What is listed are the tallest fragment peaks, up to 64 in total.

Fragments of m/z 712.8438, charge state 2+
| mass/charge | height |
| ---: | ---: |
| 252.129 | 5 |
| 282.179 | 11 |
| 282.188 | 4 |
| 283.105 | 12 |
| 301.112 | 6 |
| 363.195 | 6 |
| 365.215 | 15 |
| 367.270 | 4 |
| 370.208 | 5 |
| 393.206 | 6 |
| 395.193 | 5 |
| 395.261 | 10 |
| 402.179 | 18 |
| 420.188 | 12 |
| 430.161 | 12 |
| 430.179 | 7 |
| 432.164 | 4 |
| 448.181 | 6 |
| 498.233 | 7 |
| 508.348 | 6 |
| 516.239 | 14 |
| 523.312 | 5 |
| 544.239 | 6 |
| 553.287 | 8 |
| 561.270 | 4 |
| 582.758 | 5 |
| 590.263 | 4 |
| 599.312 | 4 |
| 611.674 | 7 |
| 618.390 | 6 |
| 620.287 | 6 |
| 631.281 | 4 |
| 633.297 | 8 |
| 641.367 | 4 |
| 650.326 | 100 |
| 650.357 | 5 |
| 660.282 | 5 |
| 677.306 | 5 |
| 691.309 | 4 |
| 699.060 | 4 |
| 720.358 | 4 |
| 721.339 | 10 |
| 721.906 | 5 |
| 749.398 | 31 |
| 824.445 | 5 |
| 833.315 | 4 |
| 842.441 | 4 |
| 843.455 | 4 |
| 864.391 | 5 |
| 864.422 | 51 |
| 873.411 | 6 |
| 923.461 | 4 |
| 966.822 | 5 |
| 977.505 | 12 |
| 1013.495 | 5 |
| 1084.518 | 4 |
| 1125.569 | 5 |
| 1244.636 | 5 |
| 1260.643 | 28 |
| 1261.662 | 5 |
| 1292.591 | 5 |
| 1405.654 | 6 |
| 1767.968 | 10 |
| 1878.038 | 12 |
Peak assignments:
m/z 650.326: y5
m/z 864.422: y7
m/z 749.398: y6
m/z 977.505: y8
m/z 420.188: a4
m/z 283.105: b3-H2O
m/z 633.297: y5-NH3
m/z 430.179: b4-H2O
m/z 448.181: b4
m/z 544.239: b5-NH3
m/z 301.112: b3
m/z 561.270: b5
Top candidate: EGNFLDVPYNTR
Conf.: fairly high
Elemental formula: C63H93N17O21
Share of listed intensity explained: 43%
Backbone bonds with an ion: 5 of 11
Observed mass: 1423.673 Da
Residues whose order the peaks leave open: E1-N3, P8-R12

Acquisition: The biological material was derived from Schizosaccharomyces pombe 927. Sample details: material: mitochondria; extract: anti-cMyc immunoprecipitate. Peptides were produced with trypsin as the protease. MS used: timsTOF Pro.